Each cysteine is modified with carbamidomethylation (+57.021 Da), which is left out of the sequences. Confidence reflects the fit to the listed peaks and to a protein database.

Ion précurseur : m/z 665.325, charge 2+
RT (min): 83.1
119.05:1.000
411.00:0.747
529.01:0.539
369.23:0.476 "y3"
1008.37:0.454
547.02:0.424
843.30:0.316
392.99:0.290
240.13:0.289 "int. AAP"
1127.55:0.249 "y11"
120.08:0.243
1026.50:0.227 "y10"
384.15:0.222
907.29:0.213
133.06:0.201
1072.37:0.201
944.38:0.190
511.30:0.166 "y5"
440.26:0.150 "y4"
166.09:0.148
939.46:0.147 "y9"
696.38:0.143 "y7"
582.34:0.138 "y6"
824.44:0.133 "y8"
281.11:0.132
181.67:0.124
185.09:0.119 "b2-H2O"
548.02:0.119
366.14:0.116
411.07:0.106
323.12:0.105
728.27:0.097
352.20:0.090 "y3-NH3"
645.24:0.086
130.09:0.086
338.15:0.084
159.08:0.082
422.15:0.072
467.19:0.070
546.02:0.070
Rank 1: TTTSDQNAAAPPR, very strong
PTMs: none; Formula: C53H88N18O22; Cleavages seen: 9 of 12; Source protein: Conserved protein (Rv0925c, I6Y946); Position in protein: 2-14; Measured neutral mass: 1328.635 Da

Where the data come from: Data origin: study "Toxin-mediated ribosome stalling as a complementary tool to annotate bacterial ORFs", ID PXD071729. Organism of origin: Mycobacterium tuberculosis H37Rv. Cleavage enzyme: trypsin. For these measurements the instrument was Orbitrap Eclipse.